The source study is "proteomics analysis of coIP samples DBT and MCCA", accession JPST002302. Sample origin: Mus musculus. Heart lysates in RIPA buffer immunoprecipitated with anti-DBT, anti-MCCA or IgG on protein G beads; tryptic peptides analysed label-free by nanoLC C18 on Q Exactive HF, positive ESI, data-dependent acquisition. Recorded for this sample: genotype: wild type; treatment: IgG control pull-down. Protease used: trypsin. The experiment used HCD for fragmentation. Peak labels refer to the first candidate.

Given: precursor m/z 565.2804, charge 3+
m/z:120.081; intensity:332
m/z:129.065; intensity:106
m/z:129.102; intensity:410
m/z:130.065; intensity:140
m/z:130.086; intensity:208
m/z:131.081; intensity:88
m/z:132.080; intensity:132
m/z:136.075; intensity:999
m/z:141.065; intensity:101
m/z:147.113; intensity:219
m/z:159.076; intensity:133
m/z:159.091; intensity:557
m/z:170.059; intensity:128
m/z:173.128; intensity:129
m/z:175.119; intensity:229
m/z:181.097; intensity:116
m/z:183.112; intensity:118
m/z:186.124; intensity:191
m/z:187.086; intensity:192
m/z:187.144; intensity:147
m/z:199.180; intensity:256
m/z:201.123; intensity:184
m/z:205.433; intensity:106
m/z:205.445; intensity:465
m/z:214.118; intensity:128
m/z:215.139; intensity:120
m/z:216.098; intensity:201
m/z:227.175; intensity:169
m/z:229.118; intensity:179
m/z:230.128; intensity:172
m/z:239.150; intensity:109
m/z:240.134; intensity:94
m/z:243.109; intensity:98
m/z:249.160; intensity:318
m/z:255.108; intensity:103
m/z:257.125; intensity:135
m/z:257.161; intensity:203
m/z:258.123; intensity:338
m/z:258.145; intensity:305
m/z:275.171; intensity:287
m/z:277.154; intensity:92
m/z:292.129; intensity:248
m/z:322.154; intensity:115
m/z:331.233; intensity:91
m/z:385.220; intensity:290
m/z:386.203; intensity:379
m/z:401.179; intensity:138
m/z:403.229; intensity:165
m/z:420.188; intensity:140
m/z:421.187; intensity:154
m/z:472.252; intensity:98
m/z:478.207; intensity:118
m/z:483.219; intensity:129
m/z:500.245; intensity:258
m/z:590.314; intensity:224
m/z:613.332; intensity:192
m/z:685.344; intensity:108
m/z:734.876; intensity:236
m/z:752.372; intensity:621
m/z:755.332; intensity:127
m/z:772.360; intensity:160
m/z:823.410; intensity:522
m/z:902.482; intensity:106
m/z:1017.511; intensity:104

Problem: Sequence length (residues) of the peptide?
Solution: Its length is 15 residues.

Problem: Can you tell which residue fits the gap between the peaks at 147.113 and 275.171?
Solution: That is a gap of 128.058, so it matches glutamine (Q) (residue mass 128.059).

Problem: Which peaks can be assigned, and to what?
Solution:
147.113  y1 +K
275.171  y2 +Q
403.229  y3 +Q
752.372  y5 +WY
823.410  y6 +A
159.076  b2 +AS
401.179  b4 +QN
500.245  b5 +V
772.360  b8 +GTN
129.102  y1-18
130.086  y1-17
257.161  y2-18
258.145  y2-17
385.220  y3-18
386.203  y3-17
141.065  b2-18
483.219  b5-17
755.332  b8-17
131.081  a2
472.252  a5
186.124  internal-NV-28
214.118  internal-NV
216.098  internal-SQ
230.128  internal-AW-28
243.109  internal-QN
257.125  internal-QQ
258.123  internal-AW
292.129  internal-YQ
420.188  internal-YQQ
421.187  internal-AWY
478.207  internal-WYQ
136.075  imm(Y)
159.091  imm(W)

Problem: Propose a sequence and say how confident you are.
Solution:
- ASQNVGTNVAWYQQK (confident)